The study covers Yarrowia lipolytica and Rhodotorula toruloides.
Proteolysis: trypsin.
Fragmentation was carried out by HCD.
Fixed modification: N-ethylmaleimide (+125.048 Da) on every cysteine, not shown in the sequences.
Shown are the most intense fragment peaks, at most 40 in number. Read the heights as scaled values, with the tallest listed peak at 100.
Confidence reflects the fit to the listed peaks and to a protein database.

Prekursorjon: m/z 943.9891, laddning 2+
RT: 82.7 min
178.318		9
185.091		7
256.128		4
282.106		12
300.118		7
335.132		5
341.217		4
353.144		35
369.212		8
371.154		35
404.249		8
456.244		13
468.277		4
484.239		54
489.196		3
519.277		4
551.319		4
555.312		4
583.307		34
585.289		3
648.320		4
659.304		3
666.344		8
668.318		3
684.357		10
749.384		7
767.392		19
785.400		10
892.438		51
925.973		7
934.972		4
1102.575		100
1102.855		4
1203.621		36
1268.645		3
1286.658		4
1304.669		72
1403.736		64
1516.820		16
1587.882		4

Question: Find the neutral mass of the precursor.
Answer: 1885.964 Da, the result of (m/z minus 1.00728) times 2.

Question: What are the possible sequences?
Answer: DPSAIVTTPIPFEDGLSK [very strong, 99%]

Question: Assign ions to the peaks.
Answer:
  1102.575 y10
  1304.669 y12
  1403.736 y13
  484.239 b5
  892.438 y8
  1203.621 y11
  353.144 b4-18
  371.154 b4
  583.307 b6
  767.392 b8-18
  1516.820 y14
  456.244 a5
  282.106 b3-18
  684.357 b7
  785.400 b8
  369.212 internal PSAI
  666.344 b7-18
  404.249 y4
  300.118 b3
  185.091 a2
  256.128 internal PSA
  468.277 internal PSAIV
  519.277 y5
  648.320 y6
  1286.658 y12-18
  555.312 a6
  489.196 internal PFED
  659.304 internal PFEDGL

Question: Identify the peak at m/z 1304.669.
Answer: Ion y12 is the peak at m/z 1304.669: the last 12 residues (TTPIPFEDGLSK), charge 1+.

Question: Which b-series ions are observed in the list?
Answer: b3, b4, b5, b6, b7 and b8.

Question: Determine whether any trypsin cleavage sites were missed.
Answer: None present.

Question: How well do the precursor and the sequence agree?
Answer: -1.9 ppm, based on a calculated m/z of 943.9909.